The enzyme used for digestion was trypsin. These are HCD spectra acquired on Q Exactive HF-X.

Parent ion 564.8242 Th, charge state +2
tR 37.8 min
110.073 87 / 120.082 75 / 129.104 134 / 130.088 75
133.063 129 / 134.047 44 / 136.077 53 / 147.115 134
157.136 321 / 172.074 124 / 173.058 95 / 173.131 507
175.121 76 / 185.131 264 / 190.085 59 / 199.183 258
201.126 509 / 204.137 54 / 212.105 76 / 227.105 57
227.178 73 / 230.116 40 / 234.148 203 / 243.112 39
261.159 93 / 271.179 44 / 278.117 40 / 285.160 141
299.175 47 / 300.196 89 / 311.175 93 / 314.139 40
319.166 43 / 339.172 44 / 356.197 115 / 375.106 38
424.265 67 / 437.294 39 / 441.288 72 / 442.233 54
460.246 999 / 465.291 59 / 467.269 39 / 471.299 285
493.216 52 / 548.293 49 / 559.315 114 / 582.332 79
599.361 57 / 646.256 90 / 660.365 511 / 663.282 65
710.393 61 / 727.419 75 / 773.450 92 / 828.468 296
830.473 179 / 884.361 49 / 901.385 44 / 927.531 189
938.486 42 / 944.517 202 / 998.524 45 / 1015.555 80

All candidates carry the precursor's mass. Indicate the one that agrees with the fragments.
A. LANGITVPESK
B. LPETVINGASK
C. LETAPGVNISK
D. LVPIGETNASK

Option A, LANGITVPESK.

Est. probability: 99%
Labelled peaks:
y1 147.115
y2 234.148
y4 460.246
y5 559.315
y6 660.365
y7 773.450
y8 830.473
y9 944.517
y10 1015.555
b2 185.131
b3 299.175
b4 356.197
y1-18 129.104
y1-17 130.088
y4-18 442.233
y10-17 998.524
b4-17 339.172
a2 157.136
a3 271.179
int NG 172.074
int TV-28 173.131
int TV 201.126
int PE 227.105
int ANG 243.112
int NGI 285.160
int PES 314.139